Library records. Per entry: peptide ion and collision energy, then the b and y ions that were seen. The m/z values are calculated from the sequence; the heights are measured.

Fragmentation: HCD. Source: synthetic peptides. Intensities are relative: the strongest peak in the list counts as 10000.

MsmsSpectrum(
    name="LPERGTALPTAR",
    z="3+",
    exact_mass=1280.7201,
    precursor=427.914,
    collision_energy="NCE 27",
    ions=[
    (584.825, 10000, "y11 2+"),
    (444.257, 6802, "y4"),
    (725.394, 3401, "b7"),
    (222.632, 2400, "y4 2+"),
    (363.201, 1100, "b7 2+"),
    (536.299, 1100, "y10 2+"),
    (838.478, 900, "b8"),
    (347.204, 700, "y3"),
    (175.119, 300, "y1"),
    (557.341, 300, "y5"),
    (471.778, 200, "y9 2+"),
    (246.156, 100, "y2"),
    (279.174, 100, "y5 2+"),
    (419.743, 100, "b8 2+"),
    (628.378, 100, "y6"),
    (654.357, 100, "b6")
]
)

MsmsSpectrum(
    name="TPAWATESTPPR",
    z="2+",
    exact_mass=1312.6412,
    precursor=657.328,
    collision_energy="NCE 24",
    ions=[
    (858.432, 10000, "y8"),
    (787.394, 6299, "y7"),
    (606.804, 5200, "y11 2+"),
    (369.224, 4900, "y3"),
    (1044.511, 4500, "y9"),
    (270.145, 4399, "b3"),
    (456.224, 3501, "b4"),
    (1115.548, 2800, "y10"),
    (527.261, 2600, "b5"),
    (199.108, 2300, "b2"),
    (557.304, 2200, "y5"),
    (686.347, 2100, "y6"),
    (470.272, 1000, "y4"),
    (558.278, 800, "y10 2+"),
    (945.431, 800, "b9"),
    (757.352, 700, "b7"),
    (522.759, 600, "y9 2+"),
    (628.309, 500, "b6"),
    (272.172, 300, "y2"),
    (844.384, 300, "b8"),
    (175.119, 200, "y1"),
    (1212.601, 100, "y11")
]
)

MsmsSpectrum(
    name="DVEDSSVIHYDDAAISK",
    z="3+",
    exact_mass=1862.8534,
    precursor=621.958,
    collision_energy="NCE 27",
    ions=[
    (825.386, 10000, "y15 2+"),
    (760.865, 3601, "y14 2+"),
    (215.103, 2900, "b2"),
    (703.352, 2000, "y13 2+"),
    (234.145, 1400, "y2"),
    (1019.479, 1200, "y9"),
    (616.320, 900, "y11 2+"),
    (659.836, 900, "y12 2+"),
    (566.785, 800, "y10 2+"),
    (882.420, 800, "y8"),
    (510.243, 700, "y9 2+"),
    (604.330, 600, "y6"),
    (147.113, 500, "y1"),
    (489.303, 500, "y5"),
    (1132.563, 500, "y10"),
    (344.145, 400, "b3"),
    (719.357, 400, "y7"),
    (347.229, 200, "y3"),
    (418.266, 100, "y4")
]
)

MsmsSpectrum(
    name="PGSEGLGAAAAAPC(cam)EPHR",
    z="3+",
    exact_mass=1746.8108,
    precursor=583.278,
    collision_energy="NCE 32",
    ions=[
    (795.357, 10000, "y6"),
    (398.182, 6099, "y6 2+"),
    (811.394, 2900, "b10"),
    (740.357, 2800, "b9"),
    (409.231, 1801, "y3"),
    (698.304, 1600, "y5"),
    (866.394, 1600, "y7"),
    (669.320, 1500, "b8"),
    (882.432, 1500, "b11"),
    (797.376, 1200, "y16 2+"),
    (937.431, 1200, "y8"),
    (538.273, 800, "y4"),
    (433.701, 700, "y7 2+"),
    (175.119, 600, "y1"),
    (598.283, 600, "b7"),
    (541.262, 500, "b6"),
    (953.469, 500, "b12"),
    (1008.468, 400, "y9"),
    (155.081, 200, "b2"),
    (205.119, 200, "y3 2+"),
    (242.114, 200, "b3"),
    (349.656, 200, "y5 2+"),
    (371.156, 200, "b4"),
    (428.178, 200, "b5"),
    (1079.505, 100, "y10")
]
)

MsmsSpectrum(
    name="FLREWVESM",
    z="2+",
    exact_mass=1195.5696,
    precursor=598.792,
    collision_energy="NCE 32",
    ions=[
    (960.494, 10000, "b7"),
    (237.090, 7500, "y2"),
    (150.058, 6899, "y1"),
    (831.451, 6401, "b6"),
    (732.383, 3799, "b5"),
    (1047.526, 1899, "b8"),
    (546.303, 900, "b4"),
    (936.424, 800, "y7"),
    (417.261, 700, "b3"),
    (366.695, 500, "b5 2+"),
    (366.133, 300, "y3"),
    (416.229, 300, "b6 2+"),
    (480.751, 300, "b7 2+"),
    (261.160, 200, "b2"),
    (1049.508, 200, "y8"),
    (524.267, 100, "b8 2+")
]
)

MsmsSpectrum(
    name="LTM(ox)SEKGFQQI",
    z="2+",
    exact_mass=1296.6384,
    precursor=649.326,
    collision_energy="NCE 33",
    ions=[
    (215.139, 10000, "b2"),
    (936.479, 7300, "y8"),
    (1038.492, 6191, "b9"),
    (260.160, 6030, "y2"),
    (720.404, 4761, "y6"),
    (910.434, 4602, "b8"),
    (1083.514, 4126, "y9"),
    (132.102, 3967, "y1"),
    (519.750, 2698, "b9 2+"),
    (763.365, 2539, "b7"),
    (362.174, 2222, "b3"),
    (578.249, 2063, "b5"),
    (849.446, 1904, "y7"),
    (449.206, 1746, "b4"),
    (1184.562, 1746, "y10"),
    (583.779, 1587, "b10 2+"),
    (1166.551, 1428, "b10"),
    (706.344, 1111, "b6"),
    (388.219, 793, "y3"),
    (592.784, 635, "y10 2+")
]
)

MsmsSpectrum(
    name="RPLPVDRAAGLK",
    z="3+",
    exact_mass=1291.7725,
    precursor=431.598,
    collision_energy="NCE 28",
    ions=[
    (573.841, 10000, "b11 2+"),
    (517.299, 4788, "b10 2+"),
    (147.113, 2446, "y1"),
    (308.200, 1064, "y6 2+"),
    (367.245, 745, "b3"),
    (568.843, 745, "y11 2+"),
    (463.775, 638, "y9 2+"),
    (678.393, 638, "b6"),
    (159.113, 425, "y3 2+"),
    (926.542, 425, "y9"),
    (232.653, 319, "b4 2+"),
    (417.751, 319, "b7 2+"),
    (488.788, 319, "b9 2+"),
    (254.161, 213, "b2"),
    (260.197, 106, "y2"),
    (317.218, 106, "y3"),
    (459.293, 106, "y5"),
    (520.317, 106, "y10 2+"),
    (730.421, 106, "y7")
]
)

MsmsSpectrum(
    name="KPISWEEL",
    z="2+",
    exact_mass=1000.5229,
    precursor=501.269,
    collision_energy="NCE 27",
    ions=[
    (870.436, 10000, "b7"),
    (741.393, 8301, "b6"),
    (132.102, 5698, "y1"),
    (612.350, 2900, "b5"),
    (339.239, 2500, "b3"),
    (261.145, 1100, "y2"),
    (435.721, 1100, "b7 2+"),
    (371.200, 700, "b6 2+"),
    (426.271, 700, "b4"),
    (226.155, 500, "b2"),
    (390.187, 400, "y3"),
    (306.679, 300, "b5 2+"),
    (663.298, 200, "y5")
]
)

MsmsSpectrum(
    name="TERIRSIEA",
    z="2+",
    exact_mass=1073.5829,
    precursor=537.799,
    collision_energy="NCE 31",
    ions=[
    (493.275, 10000, "b8 2+"),
    (422.754, 8501, "y7 2+"),
    (688.399, 4299, "y6"),
    (328.696, 2600, "b5 2+"),
    (231.098, 2500, "b2"),
    (575.315, 2200, "y5"),
    (487.275, 2000, "y8 2+"),
    (372.212, 1700, "b6 2+"),
    (428.754, 1700, "b7 2+"),
    (387.199, 1500, "b3"),
    (219.098, 1100, "y2")
]
)

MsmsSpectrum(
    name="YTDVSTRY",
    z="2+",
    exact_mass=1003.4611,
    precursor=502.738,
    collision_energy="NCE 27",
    ions=[
    (740.357, 10000, "y6"),
    (265.118, 6201, "b2"),
    (526.262, 6099, "y4"),
    (841.405, 3701, "y7"),
    (380.145, 3101, "b3"),
    (625.330, 2900, "y5"),
    (439.230, 1000, "y3"),
    (182.081, 400, "y1"),
    (412.201, 400, "b7 2+"),
    (421.206, 400, "y7 2+"),
    (823.394, 400, "b7"),
    (338.182, 300, "y2"),
    (479.214, 300, "b4")
]
)

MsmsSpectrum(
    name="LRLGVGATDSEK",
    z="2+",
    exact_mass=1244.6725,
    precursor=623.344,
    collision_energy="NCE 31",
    ions=[
    (883.500, 10000, "b9"),
    (1099.574, 7300, "b11"),
    (147.113, 6699, "y1"),
    (363.187, 6201, "y3"),
    (970.532, 3101, "b10"),
    (976.495, 2600, "y10"),
    (667.425, 2500, "b7"),
    (768.473, 1700, "b8"),
    (276.155, 1600, "y2"),
    (707.321, 1600, "y7"),
    (270.192, 1300, "b2"),
    (539.366, 1300, "b5"),
    (863.411, 1300, "y9"),
    (579.262, 1200, "y5"),
    (596.388, 1000, "b6"),
    (442.253, 800, "b9 2+"),
    (478.214, 800, "y4"),
    (383.277, 400, "b3"),
    (485.769, 300, "b10 2+"),
    (650.299, 300, "y6"),
    (806.389, 300, "y8"),
    (334.216, 200, "b7 2+"),
    (384.740, 200, "b8 2+")
]
)

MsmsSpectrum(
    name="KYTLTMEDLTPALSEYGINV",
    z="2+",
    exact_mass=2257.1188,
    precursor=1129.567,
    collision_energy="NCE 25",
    ions=[
    (1196.587, 10000, "b10"),
    (1062.547, 8701, "y10"),
    (957.464, 4900, "b17 2+"),
    (1095.539, 3000, "b9"),
    (232.129, 2900, "y2"),
    (1014.006, 2900, "b18 2+"),
    (565.298, 2300, "y5"),
    (781.373, 2000, "y7"),
    (1071.027, 2000, "b19 2+"),
    (1163.594, 1600, "y11"),
    (1477.761, 1300, "b13"),
    (402.235, 1200, "y4"),
    (847.421, 1200, "b15 2+"),
    (894.457, 1000, "y8"),
    (1364.677, 1000, "b12"),
    (928.953, 900, "b16 2+"),
    (345.213, 800, "y3"),
    (982.455, 700, "b8"),
    (506.297, 600, "b4"),
    (867.428, 600, "b7"),
    (607.345, 500, "b5")
]
)

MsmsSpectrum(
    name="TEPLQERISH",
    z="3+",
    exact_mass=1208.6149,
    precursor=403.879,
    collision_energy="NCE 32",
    ions=[
    (769.395, 10000, "y6"),
    (156.077, 7900, "y1"),
    (882.479, 6899, "y7"),
    (490.270, 4500, "y8 2+"),
    (441.743, 4099, "y7 2+"),
    (231.098, 3601, "b2"),
    (641.337, 3501, "y5"),
    (243.109, 1899, "y2"),
    (385.201, 1801, "y6 2+"),
    (512.294, 1200, "y4"),
    (356.193, 500, "y3"),
    (321.172, 400, "y5 2+")
]
)